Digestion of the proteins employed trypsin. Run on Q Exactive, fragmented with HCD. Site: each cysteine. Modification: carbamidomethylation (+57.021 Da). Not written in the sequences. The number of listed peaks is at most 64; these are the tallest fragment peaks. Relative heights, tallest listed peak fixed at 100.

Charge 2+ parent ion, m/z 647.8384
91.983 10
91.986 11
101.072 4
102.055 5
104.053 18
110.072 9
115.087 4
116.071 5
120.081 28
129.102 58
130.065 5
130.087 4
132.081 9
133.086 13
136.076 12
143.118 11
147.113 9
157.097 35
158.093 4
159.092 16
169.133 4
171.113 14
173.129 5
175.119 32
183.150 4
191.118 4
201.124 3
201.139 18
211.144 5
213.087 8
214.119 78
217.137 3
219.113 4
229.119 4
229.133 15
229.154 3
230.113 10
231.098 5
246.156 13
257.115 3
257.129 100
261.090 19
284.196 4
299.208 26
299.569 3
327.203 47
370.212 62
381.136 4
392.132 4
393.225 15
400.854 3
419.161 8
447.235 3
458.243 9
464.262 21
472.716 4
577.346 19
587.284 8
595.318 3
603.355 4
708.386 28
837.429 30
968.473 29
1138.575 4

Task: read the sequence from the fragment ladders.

The precursor ion (m/z 647.8384, charge 2+) has a neutral mass of 1293.662 Da.

From a start of water plus a proton (19.018), the y ions read from the C-terminal end:
y1 175.119: +156.101 = R
y2 246.156: +71.037 = A
y3 393.225: +147.069 = F
y4 464.262: +71.037 = A
y5 577.346: +113.084 = L/I
y6 708.386: +131.040 = M
y7 837.429: +129.043 = E
y8 968.473: +131.044 = M
y10 1138.575: +170.102 = a gap consistent with A + V, or G + L/I
From: last y ion; to: whole peptide (MH+); difference: 156.09 = a gap consistent with R, or G + V

Series: b; read from: N-terminus; start: a proton (1.007):
b ion 157.097: +156.090 = a gap consistent with R, or G + V
b ion 214.119: +57.022 = G
b ion 327.203: +113.084 = L/I
b ion 458.243: +131.040 = M
b ion 587.284: +129.041 = E

Combined: {156.090}GLMEMLAFAR. These steps give only the mass of each gap. Read L as L or I.

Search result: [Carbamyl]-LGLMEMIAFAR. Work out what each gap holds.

156.090 Da is [Carbamyl]-L, whose residues add up to 156.090.
Its calculated mass is 1293.657 Da, and the precursor gives 1293.662.

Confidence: 0.90
Explained peaks:
102.055 → E immonium
104.053 → M immonium
120.081 → F immonium
129.102 → a(1)
143.118 → int GL-CO
157.097 → b(1)
158.093 → y(1)-NH3
171.113 → int GL
175.119 → y(1)
191.118 → int AF-CO
214.119 → b(2)
219.113 → int AF
246.156 → y(2)
261.090 → int ME
299.208 → a(3)
327.203 → b(3)
392.132 → int MEM
393.225 → y(3)
447.235 → y(4)-NH3
458.243 → b(4)
464.262 → y(4)
577.346 → y(5)
587.284 → b(5)
708.386 → y(6)
837.429 → y(7)
968.473 → y(8)
1138.575 → y(10)